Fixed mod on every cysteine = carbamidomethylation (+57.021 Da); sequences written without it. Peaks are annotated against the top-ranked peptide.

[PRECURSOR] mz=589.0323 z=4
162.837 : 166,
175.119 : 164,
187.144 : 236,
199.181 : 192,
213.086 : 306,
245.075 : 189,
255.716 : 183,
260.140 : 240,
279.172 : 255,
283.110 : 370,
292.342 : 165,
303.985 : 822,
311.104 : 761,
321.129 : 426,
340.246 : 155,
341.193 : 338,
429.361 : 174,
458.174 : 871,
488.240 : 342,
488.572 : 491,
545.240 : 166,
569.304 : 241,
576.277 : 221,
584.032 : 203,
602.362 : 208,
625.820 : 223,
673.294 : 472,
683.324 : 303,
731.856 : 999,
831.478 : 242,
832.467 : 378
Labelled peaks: y13^2+ = 731.856, y13^3+ iso1 = 488.572, b7 = 673.294, y13^3+ = 488.240, y3 = 341.193, y12^2+ = 683.324, y5 = 569.304, y11^2+ = 625.820, y10^2+ = 576.277
Hits:
  GGAEVQMFAPDVSQMHVIDHGK: 90%
Mods: none | Chemical formula: C101H157N29O32S2 | Calculated monoisotopic mass: 2352.0991 Da | Precursor error: +0.4 ppm | Share of listed intensity explained: 35% | Backbone bonds with an ion: 7 of 21 | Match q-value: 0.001 | Protein match: Glutamine amidotransferase-like class 1 domain-containing protein 3, mitochondrial (gatd3, F1QCN0) | Organism: Danio rerio

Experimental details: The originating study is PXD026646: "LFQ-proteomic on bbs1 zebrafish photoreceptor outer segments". Species: Danio rerio. Digest: trypsin. Measured on Q Exactive HF (HCD).